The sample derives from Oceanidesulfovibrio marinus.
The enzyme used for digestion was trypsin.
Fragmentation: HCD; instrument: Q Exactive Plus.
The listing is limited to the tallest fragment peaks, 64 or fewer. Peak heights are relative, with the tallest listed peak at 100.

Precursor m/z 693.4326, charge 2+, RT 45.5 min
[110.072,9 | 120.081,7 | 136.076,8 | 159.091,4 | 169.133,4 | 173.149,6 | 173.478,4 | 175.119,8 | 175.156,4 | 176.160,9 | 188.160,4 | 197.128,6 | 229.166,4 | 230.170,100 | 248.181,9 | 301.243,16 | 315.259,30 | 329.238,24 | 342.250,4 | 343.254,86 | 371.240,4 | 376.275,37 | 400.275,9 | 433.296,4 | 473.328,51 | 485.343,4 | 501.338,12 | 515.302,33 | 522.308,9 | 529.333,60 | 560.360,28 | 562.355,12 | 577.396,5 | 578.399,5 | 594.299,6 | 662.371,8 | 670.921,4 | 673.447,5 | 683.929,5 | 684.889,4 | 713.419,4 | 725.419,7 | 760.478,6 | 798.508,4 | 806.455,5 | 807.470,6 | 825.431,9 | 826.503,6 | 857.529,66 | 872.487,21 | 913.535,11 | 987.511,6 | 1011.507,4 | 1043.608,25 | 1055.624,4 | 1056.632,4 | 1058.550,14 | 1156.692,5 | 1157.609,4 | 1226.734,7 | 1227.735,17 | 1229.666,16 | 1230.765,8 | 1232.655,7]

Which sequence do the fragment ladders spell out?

Precursor m/z = 693.4326, charge = 2+, neutral mass = 1384.851 Da.

The y series goes from the C-terminus, and its starting value is water plus a proton (19.018):
y1 376.275: +357.257 = K(+229.16)
y2 473.328: +97.053 = P
y3 560.360: +87.032 = S
y4 673.447: +113.087 = L/I
y5 760.478: +87.031 = S
y6 857.529: +97.051 = P
y7 1043.608: +186.079 = W
Difference between MH+ and the last y ion: 342.25 = L/I with the terminal +229.16

b ions read from the N-terminal end; the starting point is a proton (1.007):
b1 343.254: +342.247 = L/I with the terminal +229.16
b2 529.333: +186.079 = W
b4 713.419: +184.086 = a mass that would fit P + S
b5 826.503: +113.084 = L/I
b6 913.535: +87.032 = S
(MH+ - H2O) less the final b ion: 454.31 = a mass that would fit K(+229.16) + P

[TMT6plex]-IWPSISPK[TMT6plex], calculated mass 1384.848 Da, is the peptide that was matched. Caveat: nothing in these steps tells L from I.

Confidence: almost certain
Annotation: 159.091 [W immonium], 230.170 [intact tag], 315.259 [a1], 343.254 [b1], 376.275 [y1], 473.328 [y2], 501.338 [a2], 522.308 [y7²⁺], 529.333 [b2], 560.360 [y3], 673.447 [y4], 713.419 [b4], 760.478 [y5], 798.508 [a5], 826.503 [b5], 857.529 [y6], 913.535 [b6], 1043.608 [y7]